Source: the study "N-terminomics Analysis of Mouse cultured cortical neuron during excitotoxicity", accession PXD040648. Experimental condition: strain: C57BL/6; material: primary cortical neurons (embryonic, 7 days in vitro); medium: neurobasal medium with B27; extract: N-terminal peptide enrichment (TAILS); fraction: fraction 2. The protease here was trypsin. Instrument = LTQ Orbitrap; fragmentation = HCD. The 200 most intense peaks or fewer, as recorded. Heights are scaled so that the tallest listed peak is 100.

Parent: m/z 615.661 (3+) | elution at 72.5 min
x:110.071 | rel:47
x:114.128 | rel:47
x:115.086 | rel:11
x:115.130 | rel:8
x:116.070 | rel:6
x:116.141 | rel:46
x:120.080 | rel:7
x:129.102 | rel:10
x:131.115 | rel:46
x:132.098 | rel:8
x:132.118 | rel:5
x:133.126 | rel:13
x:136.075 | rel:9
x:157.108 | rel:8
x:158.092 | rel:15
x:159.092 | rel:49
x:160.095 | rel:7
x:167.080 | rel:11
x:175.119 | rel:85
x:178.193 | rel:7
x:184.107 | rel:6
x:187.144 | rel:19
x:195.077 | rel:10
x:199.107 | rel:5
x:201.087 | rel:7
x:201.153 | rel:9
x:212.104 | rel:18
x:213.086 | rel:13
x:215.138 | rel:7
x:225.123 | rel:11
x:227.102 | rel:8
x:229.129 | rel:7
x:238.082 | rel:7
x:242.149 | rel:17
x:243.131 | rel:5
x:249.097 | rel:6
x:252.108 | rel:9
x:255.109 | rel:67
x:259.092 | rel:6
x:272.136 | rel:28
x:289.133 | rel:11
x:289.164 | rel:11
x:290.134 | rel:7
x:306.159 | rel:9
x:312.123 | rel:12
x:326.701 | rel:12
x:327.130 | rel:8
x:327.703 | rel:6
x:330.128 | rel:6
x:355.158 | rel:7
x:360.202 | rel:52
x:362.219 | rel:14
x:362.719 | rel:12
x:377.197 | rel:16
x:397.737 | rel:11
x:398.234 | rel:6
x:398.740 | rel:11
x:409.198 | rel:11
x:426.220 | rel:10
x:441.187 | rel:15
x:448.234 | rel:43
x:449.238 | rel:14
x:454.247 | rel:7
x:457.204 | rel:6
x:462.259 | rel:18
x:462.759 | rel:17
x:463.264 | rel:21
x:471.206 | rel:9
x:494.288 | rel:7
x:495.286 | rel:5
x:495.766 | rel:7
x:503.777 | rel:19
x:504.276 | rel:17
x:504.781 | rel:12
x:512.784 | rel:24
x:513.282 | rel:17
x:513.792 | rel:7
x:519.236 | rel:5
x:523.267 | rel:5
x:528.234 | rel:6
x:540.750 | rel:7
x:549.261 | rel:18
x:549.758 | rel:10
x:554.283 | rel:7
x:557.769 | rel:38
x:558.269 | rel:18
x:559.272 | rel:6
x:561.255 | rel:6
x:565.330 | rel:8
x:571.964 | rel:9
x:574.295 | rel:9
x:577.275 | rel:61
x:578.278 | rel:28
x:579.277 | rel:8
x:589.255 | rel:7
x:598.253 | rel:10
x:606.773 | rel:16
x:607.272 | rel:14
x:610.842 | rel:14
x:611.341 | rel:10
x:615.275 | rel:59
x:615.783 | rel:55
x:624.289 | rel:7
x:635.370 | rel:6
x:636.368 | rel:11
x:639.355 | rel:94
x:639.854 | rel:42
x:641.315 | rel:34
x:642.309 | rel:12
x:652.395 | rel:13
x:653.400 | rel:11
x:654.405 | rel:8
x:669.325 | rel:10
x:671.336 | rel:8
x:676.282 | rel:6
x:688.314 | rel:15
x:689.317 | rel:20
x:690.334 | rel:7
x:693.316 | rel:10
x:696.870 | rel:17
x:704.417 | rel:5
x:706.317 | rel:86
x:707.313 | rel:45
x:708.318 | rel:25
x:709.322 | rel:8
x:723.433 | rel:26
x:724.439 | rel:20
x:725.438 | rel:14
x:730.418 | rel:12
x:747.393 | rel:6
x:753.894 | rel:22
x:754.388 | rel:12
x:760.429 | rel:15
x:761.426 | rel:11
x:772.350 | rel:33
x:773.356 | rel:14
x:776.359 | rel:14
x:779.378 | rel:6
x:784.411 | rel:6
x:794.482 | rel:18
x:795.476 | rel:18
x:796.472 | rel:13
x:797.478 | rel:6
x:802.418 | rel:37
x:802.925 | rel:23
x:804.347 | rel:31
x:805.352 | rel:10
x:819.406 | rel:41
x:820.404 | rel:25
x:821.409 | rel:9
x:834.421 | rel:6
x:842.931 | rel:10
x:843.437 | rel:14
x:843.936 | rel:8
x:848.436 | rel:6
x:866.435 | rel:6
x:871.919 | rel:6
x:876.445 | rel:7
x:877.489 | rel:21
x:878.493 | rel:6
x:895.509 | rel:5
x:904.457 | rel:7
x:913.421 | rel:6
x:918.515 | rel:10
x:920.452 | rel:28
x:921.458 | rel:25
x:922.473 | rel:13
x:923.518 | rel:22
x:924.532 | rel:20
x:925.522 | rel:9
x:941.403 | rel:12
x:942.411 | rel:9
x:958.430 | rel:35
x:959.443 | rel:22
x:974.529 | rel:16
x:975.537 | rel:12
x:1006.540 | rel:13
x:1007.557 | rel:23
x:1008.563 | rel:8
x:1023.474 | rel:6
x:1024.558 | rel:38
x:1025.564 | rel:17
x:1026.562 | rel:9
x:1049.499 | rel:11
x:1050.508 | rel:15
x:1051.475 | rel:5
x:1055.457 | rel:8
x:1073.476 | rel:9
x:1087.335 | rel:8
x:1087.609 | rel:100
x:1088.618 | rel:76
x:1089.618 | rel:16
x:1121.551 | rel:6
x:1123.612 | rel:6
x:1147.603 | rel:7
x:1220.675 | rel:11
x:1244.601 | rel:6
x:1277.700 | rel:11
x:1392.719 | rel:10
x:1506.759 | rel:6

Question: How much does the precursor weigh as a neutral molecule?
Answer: Applying (m/z − 1.00728) × 3 yields 1843.961 Da.

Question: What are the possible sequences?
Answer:
- IQPNDGPVFFK(me2)VDGQR (very likely, 90%)

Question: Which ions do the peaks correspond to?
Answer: 120.080 [immonium F]; 157.108 [y1-H2O]; 158.092 [y1-NH3]; 175.119 [y1]; 225.123 [b2-NH3]; 242.149 [b2]; 327.130 [internal PND]; 360.202 [y3]; 503.777 [y8-H2O 2+]; 504.276 [y8-H2O 2+ isotope]; 504.781 [y8-H2O 2+ 2nd isotope]; 512.784 [y8 2+]; 513.282 [y8 2+ isotope]; 574.295 [y5]; 610.842 [y10 2+]; 611.341 [y10 2+ isotope]; 639.355 [y11 2+]; 639.854 [y11 2+ isotope]; 696.870 [y12 2+]; 730.418 [y6]; 753.894 [y13 2+]; 802.418 [y14 2+]; 802.925 [y14 2+ isotope]; 866.435 [y15 2+]; 877.489 [y7]; 878.493 [y7 isotope]; 1006.540 [y8-H2O]; 1024.558 [y8]; 1025.564 [y8 isotope]; 1026.562 [y8 2nd isotope]; 1123.612 [y9]; 1220.675 [y10]; 1277.700 [y11]; 1392.719 [y12]; 1506.759 [y13]

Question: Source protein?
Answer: CB1 cannabinoid receptor-interacting protein 1 (Cnrip1, Q5M8N0), residues 16 to 31.

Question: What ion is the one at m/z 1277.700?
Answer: The peak at m/z 1277.700 is assigned to y11, which represents the last 11 residues (GPVFFKVDGQR), charge 1+.

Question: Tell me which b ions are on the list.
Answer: b2.